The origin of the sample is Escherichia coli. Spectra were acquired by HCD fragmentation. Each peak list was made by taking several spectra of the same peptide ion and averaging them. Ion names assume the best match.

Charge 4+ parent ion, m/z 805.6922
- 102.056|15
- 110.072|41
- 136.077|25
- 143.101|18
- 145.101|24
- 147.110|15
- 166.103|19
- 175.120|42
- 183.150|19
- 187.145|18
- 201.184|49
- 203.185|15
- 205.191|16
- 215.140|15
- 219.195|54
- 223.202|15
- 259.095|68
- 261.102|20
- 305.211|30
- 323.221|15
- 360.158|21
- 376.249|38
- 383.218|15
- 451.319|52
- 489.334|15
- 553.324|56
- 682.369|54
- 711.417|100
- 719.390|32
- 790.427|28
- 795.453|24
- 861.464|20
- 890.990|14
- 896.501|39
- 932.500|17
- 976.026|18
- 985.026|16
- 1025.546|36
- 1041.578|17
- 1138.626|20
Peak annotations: 175.120 = y1+ | 383.218 = y3+ | 166.103 = y4+++ | 553.324 = y5+ | 682.369 = y6+ | 795.453 = y7+ | 896.501 = y8+ | 1025.546 = y9+ | 1138.626 = y10+ | 376.249 = b1+ | 489.334 = b2+ | 719.390 = b4+ | 790.427 = b5+ | 861.464 = b6+ | 932.500 = b7+ | 711.417 = b9++ | 890.990 = b12++ | 985.026 = b14++ | 1041.578 = b15++ | 976.026 = b14-H2O++ | 187.145 = int(TL-CO) | 215.140 = int(TL) | 360.158 = int(PFD) | 102.056 = E immonium | 110.072 = H immonium | 305.211 = intact tag
First choice: (+304.21)-AIDDAAAGK(+304.21)PFDTSLLETLEGLAHR (secure, 99%)
Modified residues: an iTRAQ 8-plex tag on the N-terminus and an iTRAQ 8-plex tag on K9 | Molecular formula: C128[13C]14H231N37[15N]2O45 | Calculated monoisotopic mass: 3218.7397 Da | Share of listed intensity explained: 65% | Protein match: tRNA hydroxylation protein P (trhP, P76403) | Protein positions: 308-332 | Organism: Escherichia coli | Residues whose order the peaks leave open: G8-K9, P10-D12, T13-S14, A23-H24